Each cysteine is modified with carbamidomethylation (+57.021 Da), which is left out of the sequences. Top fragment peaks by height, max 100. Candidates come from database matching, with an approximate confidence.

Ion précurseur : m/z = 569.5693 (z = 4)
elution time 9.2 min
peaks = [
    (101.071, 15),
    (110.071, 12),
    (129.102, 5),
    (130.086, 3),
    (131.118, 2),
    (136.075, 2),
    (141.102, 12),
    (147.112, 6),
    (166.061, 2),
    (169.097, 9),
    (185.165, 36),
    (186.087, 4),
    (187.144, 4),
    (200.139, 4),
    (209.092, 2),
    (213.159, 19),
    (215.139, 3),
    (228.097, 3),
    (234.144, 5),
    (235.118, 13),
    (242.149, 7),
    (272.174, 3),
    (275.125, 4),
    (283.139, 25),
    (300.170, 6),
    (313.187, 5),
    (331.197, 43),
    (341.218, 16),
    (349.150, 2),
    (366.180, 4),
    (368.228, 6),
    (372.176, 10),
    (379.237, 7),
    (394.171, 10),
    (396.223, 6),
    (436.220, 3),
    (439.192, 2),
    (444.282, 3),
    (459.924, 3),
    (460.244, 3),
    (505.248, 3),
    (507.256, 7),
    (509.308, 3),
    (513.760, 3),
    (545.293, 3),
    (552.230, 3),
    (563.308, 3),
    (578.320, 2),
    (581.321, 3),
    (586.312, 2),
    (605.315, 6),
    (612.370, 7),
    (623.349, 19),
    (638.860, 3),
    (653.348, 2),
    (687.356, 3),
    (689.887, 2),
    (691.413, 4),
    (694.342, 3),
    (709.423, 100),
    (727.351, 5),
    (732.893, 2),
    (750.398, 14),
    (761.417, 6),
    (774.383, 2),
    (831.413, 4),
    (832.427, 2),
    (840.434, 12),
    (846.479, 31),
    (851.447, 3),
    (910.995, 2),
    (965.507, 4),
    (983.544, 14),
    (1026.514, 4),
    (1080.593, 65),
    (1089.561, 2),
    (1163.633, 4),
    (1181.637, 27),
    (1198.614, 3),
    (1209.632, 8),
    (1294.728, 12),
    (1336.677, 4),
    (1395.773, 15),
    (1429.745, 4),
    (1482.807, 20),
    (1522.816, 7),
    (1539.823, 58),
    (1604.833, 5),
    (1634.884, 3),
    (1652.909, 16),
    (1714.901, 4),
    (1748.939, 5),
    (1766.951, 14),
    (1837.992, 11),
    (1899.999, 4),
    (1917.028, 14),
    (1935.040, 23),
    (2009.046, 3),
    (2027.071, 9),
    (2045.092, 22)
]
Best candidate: VLQPANLGSTLTPHHPPALPSK
Confidence: very strong, 99%
Bonds covered: 19 of 21
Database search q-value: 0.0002
Order taken from the database: V1-L2, P17-A18
Peak annotations: 709.423 y(7), 1080.593 y(10), 1539.823 y(15), 331.197 y(3), 185.165 a(2), 846.479 y(8), 1181.637 y(11), 283.139 int PAN, 1935.040 y(19), 2045.092 y(20)-18, 1482.807 y(14), 213.159 b(2), 623.349 b(6), 341.218 b(3), 1652.909 y(16), 101.071 imm(Q), 1395.773 y(13), 1917.028 y(19)-18, 1766.951 y(17), 983.544 y(9), 235.118 int PH, 1294.728 y(12), 110.071 imm(H), 141.102 int PA-28, 1837.992 y(18), 372.176 int PHH, 169.097 int PA, 242.149 int LQ, 612.370 y(6), 396.223 int PANL, 147.112 y(1), 761.417 y(15)-18(2+), 313.187 y(3)-18, 129.102 y(1)-18, 234.144 y(2), 1748.939 y(17)-18, 275.125 int HH, 187.144 int TL-28, 186.087 int AN, 1163.633 y(11)-18, 691.413 y(7)-18, 215.139 int TL, 444.282 y(4), 509.308 b(5), 130.086 y(1)-17, 638.860 y(12)-18(2+), 732.893 y(14)-18(2+)

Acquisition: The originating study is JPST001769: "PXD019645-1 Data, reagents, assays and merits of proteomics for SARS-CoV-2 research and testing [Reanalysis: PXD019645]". The enzyme used for digestion was trypsin. The measurements were made on Orbitrap Fusion Lumos.